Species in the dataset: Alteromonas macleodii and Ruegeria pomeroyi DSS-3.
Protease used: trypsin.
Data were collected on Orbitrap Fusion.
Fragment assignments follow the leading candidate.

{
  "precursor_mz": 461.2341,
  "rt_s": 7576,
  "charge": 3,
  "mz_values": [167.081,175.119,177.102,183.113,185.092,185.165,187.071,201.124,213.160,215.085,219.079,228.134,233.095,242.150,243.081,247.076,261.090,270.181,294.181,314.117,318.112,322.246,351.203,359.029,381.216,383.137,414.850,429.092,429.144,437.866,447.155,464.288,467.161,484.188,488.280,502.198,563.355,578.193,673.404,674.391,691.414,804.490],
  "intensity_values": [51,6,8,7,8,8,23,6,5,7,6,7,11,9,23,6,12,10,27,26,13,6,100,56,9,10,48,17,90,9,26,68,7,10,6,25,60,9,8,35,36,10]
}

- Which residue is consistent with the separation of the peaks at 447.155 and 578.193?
  Gap of 131.038 observed, consistent with residue mass 131.040 for methionine (M).

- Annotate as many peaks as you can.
  y3 at 351.203 | b4-H2O at 429.144 | y4 at 464.288 | y5 at 563.355 | y6 at 691.414 | y6-NH3 at 674.391 | y2 at 294.181 | b3-H2O at 314.117 | b4 at 447.155 | int. AD at 187.071 | b2-H2O at 243.081 | int. MAD at 318.112 | b2 at 261.090 | a2 at 233.095 | int. VIG at 270.181 | b5 at 578.193 | int. LQ at 242.150 | int. VI-CO at 185.165 | int. QV at 228.134 | int. DM at 247.076 | int. DM-CO at 219.079 | int. VI at 213.160

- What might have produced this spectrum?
  EMADMLQVIGFK (very strong, 99%)